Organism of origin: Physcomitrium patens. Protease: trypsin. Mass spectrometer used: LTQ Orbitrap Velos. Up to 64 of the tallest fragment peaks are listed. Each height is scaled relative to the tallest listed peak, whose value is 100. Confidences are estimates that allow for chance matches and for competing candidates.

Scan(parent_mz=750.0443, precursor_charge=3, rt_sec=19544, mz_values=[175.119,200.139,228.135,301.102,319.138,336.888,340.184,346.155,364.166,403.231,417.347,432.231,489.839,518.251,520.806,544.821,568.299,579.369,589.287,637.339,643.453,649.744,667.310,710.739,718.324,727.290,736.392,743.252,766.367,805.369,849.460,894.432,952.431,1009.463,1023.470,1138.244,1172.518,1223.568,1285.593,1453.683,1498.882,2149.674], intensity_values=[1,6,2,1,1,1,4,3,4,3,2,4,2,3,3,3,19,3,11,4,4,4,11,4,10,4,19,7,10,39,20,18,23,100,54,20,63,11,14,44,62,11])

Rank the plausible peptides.
NIPLELDPALYGFSEADLDR
Posterior probability: 0.99
Not ruled out: -

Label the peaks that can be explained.
1009.463 y9+; 1172.518 y10+; 1453.683 y13+; 805.369 y7+; 952.431 y8+; 568.299 int PLELD; 1285.593 y11+; 589.287 y5+; 718.324 y6+; 200.139 a2+; 340.184 int PLE; 518.251 y4+; 403.231 y3+; 228.135 b2+; 175.119 y1+

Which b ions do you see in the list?
b2.

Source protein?
2-oxoglutarate dehydrogenase, mitochondrial (LOC112275989, A0A2K1IIE6), residues 170 to 189.

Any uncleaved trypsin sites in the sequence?
Missed sites: 0.

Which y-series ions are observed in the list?
y1, y3, y4, y5, y6, y7, y8, y9, y10, y11 and y13.